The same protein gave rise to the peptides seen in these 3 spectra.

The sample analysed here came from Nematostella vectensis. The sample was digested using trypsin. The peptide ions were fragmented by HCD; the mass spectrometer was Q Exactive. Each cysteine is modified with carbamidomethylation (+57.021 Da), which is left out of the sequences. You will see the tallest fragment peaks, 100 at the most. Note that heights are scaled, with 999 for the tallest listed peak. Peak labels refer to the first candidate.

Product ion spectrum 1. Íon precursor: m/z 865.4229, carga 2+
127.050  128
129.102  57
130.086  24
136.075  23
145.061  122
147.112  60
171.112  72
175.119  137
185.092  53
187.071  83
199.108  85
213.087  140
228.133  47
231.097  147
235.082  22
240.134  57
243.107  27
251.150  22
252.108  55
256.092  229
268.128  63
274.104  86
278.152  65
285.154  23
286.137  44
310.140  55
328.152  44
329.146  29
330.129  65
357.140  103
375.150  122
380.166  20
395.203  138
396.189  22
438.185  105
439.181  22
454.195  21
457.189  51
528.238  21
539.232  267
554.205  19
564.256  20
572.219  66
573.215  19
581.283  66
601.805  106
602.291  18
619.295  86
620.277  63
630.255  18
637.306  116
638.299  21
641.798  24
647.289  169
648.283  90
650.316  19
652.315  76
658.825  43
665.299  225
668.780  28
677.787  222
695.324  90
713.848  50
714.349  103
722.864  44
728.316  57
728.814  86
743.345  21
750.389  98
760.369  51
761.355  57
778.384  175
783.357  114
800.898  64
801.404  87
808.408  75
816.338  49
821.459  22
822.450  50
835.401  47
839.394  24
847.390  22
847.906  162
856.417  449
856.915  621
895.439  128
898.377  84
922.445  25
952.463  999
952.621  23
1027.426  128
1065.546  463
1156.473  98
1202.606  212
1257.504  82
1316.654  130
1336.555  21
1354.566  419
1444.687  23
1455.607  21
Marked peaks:
* 175.119 = y1 +R
* 395.203 = y3 +GY
* 581.283 = y4 +W
* 695.324 = y5 +N
* 808.408 = y6 +L
* 895.439 = y7 +S
* 952.463 = y8 +G
* 1065.546 = y9 +I
* 1202.606 = y10 +H
* 601.805 = y10++
* 1316.654 = y11 +N
* 658.825 = y11++
* 1444.687 = y12 +Q
* 722.864 = y12++
* 800.898 = y14++ +GV
* 187.071 = b2 +EG
* 286.137 = b3 +V
* 528.238 = b5 +QN
* 665.299 = b6 +H
* 778.384 = b7 +I
* 835.401 = b8 +G
* 922.445 = b9 +S
* 564.256 = y4-NH3
* 650.316 = y11-NH3++
* 713.848 = y12-H2O++
* 714.349 = y12-NH3++
* 268.128 = b3-H2O
* 396.189 = b4-H2O
* 647.289 = b6-H2O
* 760.369 = b7-H2O
* 761.355 = b7-NH3
* 637.306 = a6
* 750.389 = a7
* 856.417 = precursor-H2O++
* 856.915 = precursor-NH3++
* 127.050 = internal GS-H2O
* 145.061 = internal GS
* 171.112 = internal IG
* 228.133 = internal VQ
* 243.107 = internal QN
* 251.150 = internal HI
* 252.108 = internal NH
* 285.154 = internal GVQ
* 380.166 = internal QNH
* 136.075 = imm Y
* 801.404 = y14++ 13C
Sequence: EGVQNHIGSLNWGYR
Probability correct: 0.99

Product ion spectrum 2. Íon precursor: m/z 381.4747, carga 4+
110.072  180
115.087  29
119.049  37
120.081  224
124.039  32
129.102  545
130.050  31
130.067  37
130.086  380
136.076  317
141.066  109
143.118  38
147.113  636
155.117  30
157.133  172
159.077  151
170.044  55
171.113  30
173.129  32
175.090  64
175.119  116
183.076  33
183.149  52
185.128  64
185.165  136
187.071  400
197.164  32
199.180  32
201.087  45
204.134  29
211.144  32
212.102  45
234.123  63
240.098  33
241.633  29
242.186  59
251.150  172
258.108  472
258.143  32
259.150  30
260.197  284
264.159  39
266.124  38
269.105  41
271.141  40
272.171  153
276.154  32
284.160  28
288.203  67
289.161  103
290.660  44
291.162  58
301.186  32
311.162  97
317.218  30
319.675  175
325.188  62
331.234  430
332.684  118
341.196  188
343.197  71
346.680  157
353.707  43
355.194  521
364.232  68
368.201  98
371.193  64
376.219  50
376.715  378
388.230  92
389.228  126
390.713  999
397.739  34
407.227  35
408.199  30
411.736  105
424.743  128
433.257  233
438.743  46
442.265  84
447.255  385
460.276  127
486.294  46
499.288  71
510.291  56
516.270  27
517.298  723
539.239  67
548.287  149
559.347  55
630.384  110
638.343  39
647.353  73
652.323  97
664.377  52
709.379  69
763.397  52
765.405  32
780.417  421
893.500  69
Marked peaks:
* 147.113 = y1 +K
* 260.197 = y2 +L
* 331.234 = y3 +A
* 460.276 = y4 +E
* 517.298 = y5 +G
* 259.150 = y5++
* 630.384 = y6 +L
* 242.186 = b2 +KL
* 638.343 = b5 +MHQ
* 319.675 = b5++
* 709.379 = b6 +A
* 355.194 = b6++
* 780.417 = b7 +A
* 390.713 = b7++
* 893.500 = b8 +L
* 447.255 = b8++
* 129.102 = y1-H2O
* 130.086 = y1-NH3
* 442.265 = y4-H2O
* 499.288 = y5-H2O
* 311.162 = b5-NH3++
* 346.680 = b6-NH3++
* 763.397 = b7-NH3
* 438.743 = b8-NH3++
* 143.118 = internal LG-CO
* 157.133 = internal AL-CO
* 159.077 = internal GE-CO
* 171.113 = internal LG
* 183.076 = internal EA-H2O
* 185.128 = internal AL
* 187.071 = internal GE
* 201.087 = internal EA
* 240.098 = internal GEA-H2O
* 258.108 = internal GEA
* 266.124 = internal HQ
* 269.105 = internal MH
* 271.141 = internal QAA
* 371.193 = internal LGEA
* 408.199 = internal HQAA
* 110.072 = imm H
Sequence: KLMHQAALLGEALK
Probability correct: 0.99

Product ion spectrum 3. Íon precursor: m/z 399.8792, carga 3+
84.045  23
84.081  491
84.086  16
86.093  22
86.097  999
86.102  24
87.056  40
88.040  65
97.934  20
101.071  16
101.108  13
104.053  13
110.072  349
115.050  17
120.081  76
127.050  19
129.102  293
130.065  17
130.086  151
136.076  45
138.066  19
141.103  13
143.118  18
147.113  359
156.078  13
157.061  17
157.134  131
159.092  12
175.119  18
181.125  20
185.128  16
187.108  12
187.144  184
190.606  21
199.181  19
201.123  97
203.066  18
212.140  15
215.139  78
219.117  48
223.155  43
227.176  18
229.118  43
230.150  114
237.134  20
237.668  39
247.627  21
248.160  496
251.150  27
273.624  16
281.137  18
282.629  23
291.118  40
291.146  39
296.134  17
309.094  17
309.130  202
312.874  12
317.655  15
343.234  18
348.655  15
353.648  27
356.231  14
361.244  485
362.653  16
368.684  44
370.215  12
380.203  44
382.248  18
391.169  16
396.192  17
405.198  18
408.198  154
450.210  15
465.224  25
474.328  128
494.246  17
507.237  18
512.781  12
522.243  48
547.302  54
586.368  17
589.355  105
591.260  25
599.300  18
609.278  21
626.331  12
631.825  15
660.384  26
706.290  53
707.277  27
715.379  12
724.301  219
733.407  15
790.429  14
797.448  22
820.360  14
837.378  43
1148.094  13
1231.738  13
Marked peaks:
* 147.113 = y1 +K
* 248.160 = y2 +T
* 361.244 = y3 +I
* 181.125 = y3++
* 474.328 = y4 +I
* 237.668 = y4++
* 589.355 = y5 +D
* 733.407 = y7 +GS
* 790.429 = y8 +G
* 309.130 = b3 +GNH
* 408.198 = b4 +V
* 465.224 = b5 +G
* 522.243 = b6 +G
* 609.278 = b7 +S
* 724.301 = b8 +D
* 362.653 = b8++
* 837.378 = b9 +I
* 129.102 = y1-H2O
* 130.086 = y1-NH3
* 230.150 = y2-H2O
* 343.234 = y3-H2O
* 291.118 = b3-H2O
* 391.169 = b4-NH3
* 591.260 = b7-H2O
* 296.134 = b7-H2O++
* 706.290 = b8-H2O
* 707.277 = b8-NH3
* 353.648 = b8-H2O++
* 820.360 = b9-NH3
* 281.137 = a3
* 380.203 = a4
* 494.246 = a6
* 115.050 = internal GG
* 187.144 = internal IT-CO
* 199.181 = internal II-CO
* 201.123 = internal DI-CO
* 203.066 = internal SD
* 215.139 = internal IT
* 227.176 = internal II
* 229.118 = internal DI
* 237.134 = internal HV
* 84.081 = imm K-NH3
* 86.097 = imm L/I
* 87.056 = imm N
* 88.040 = imm D
* 101.108 = imm K
* 110.072 = imm H
Sequence: GNHVGGSDIITK
Probability correct: 0.99

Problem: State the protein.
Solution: thioredoxin-disulfide reductase (NADPH) (NEMVEDRAFT_v1g188544, A7SDH7).

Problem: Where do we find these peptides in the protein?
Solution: GNHVGGSDIITK (79-90), KLMHQAALLGEALK (165-178), EGVQNHIGSLNWGYR (200-214).

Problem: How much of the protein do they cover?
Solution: Coverage by residue: 41 of 593 (7%).